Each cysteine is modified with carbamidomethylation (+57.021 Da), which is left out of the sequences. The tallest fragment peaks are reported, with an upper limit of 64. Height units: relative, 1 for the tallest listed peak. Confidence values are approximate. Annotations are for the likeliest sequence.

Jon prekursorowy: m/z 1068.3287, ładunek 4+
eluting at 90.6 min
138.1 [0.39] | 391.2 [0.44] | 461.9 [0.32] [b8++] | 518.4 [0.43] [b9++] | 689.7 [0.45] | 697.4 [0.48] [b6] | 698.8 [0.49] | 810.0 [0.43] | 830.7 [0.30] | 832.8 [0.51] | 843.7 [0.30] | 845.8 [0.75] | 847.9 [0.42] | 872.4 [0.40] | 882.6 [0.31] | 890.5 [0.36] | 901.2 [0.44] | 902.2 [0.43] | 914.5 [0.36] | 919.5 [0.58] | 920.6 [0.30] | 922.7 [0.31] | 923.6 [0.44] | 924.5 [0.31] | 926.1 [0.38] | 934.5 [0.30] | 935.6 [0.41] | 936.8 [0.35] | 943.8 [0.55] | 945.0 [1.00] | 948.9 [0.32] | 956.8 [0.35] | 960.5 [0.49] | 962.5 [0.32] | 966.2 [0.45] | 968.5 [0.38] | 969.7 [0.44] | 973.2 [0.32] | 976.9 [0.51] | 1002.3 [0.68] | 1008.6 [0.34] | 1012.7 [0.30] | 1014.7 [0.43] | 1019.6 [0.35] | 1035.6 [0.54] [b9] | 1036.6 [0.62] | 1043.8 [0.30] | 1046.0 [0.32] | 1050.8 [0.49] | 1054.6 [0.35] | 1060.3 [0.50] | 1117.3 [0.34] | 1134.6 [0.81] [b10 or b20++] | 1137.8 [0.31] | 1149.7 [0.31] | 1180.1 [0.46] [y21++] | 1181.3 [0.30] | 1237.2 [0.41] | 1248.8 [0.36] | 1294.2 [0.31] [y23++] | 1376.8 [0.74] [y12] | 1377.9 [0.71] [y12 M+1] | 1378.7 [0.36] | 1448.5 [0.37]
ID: TIHLTMPQLVLQGSYDLQDLLAQ(deam)AELPAILHTELNLQK with an M+1 precursor (40%); TIHLTMPQ(deam)LVLQGSYDLQDLLAQAELPAILHTELNLQK with an M+1 precursor (20%)
Measured neutral mass: 4269.286 Da (M+1 peak)

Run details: Organism(s): Homo sapiens. CSF (1 mL) taken before anesthetic administration, centrifuged within one hour, stored at -80 °C; label-free LC-MS/MS on an Orbitrap Fusion Lumos. The peptides come from proteins digested with trypsin. Instrument and fragmentation method: Orbitrap Fusion Lumos, HCD. MS2 resolution: low (0.5 m/z tolerance).